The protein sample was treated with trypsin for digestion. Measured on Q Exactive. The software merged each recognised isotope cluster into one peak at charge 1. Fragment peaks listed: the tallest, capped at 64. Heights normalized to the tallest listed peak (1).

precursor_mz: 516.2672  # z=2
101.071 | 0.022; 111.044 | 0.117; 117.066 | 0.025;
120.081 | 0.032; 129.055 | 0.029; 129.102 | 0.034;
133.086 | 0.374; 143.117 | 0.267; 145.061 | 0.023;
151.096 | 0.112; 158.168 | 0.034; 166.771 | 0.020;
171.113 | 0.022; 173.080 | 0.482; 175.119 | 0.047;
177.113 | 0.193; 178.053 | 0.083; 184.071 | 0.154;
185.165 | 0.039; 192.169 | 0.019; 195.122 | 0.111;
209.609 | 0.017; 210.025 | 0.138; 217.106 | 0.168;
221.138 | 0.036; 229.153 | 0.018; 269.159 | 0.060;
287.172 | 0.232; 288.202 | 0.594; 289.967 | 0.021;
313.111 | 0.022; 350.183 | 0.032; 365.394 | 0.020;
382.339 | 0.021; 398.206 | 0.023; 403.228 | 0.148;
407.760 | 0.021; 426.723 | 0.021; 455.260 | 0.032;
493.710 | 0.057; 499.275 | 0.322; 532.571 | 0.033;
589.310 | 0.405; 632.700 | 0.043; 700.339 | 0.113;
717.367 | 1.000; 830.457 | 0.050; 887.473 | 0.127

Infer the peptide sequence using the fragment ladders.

Precursor: m/z 516.2672; charge: 2+; neutral mass: 1030.520 Da.

y ladder (C-terminus first), start = water + proton (19.018):
y1 175.119: +156.101 = R
y2 288.202: +113.083 = L/I
y3 403.228: +115.026 = D
y4 589.310: +186.082 = W
y5 717.367: +128.057 = Q
y6 830.457: +113.090 = L/I
y7 887.473: +57.016 = G
Subtract the last y ion from the whole peptide (MH+): 144.05 = tentatively G + S, order unknown

That gives <144.05>GLQWDLR; these steps do not settle the rest. Leu and Ile weigh the same, so both are written L.

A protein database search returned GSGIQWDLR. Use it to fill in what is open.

- GS: calculated 144.053, observed 144.05
Total: 1030.520 Da calculated, 1030.520 Da from the precursor.

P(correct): 99%
Peak identities: y5 at 717.367 | y2 at 288.202 | y4 at 589.310 | int. GI-CO at 143.117 | b3-H2O at 184.071 | y3 at 403.228 | y7 at 887.473 | y5-NH3 at 700.339 | y6 at 830.457 | y1 at 175.119 | y5-H2O 2+ at 350.183 | a2 at 117.066 | b2 at 145.061 | int. GI at 171.113 | immonium Q at 101.071